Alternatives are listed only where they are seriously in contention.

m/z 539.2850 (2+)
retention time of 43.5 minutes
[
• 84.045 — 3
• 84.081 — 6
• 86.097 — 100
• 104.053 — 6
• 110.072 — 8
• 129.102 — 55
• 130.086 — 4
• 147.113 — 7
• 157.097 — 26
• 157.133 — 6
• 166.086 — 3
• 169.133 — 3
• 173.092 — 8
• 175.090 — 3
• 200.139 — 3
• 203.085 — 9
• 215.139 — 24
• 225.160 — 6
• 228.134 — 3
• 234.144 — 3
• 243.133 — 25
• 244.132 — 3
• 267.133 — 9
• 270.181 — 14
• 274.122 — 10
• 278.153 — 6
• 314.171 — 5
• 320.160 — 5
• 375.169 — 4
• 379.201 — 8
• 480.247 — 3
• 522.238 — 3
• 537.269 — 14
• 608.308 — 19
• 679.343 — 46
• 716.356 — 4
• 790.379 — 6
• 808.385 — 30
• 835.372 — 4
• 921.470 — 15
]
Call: GVLEAAGTTMK - 99%
Modifications: none; Error: +1.7 ppm; Explained intensity: 82%; Species: Giardia intestinalis; Precursor neutral mass: 1076.555 Da
Identified fragments:
mz,ion
84.045,imm(E-H2O)
84.081,imm(K-NH3)
86.097,imm(L/I)
104.053,imm(M)
129.102,a2
130.086,y1-NH3
147.113,y1
157.097,b2
215.139,int LE-CO
243.133,int LE
270.181,b3
278.153,y2
314.171,int LEA
379.201,y3
480.247,y4
537.269,y5
608.308,y6
679.343,y7
790.379,y8-H2O
808.385,y8
921.470,y9

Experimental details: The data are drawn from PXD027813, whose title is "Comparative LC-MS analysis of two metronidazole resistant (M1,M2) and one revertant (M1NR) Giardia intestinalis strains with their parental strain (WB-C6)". The biological source of the sample is Giardia lamblia ATCC 50803. The sample: material: trophozoite cells; medium: TYI-S-33; strain: WB-C6; genotype: parental, metronidazole sensitive. The digestion used trypsin. Data were collected with HCD fragmentation on Q Exactive Plus.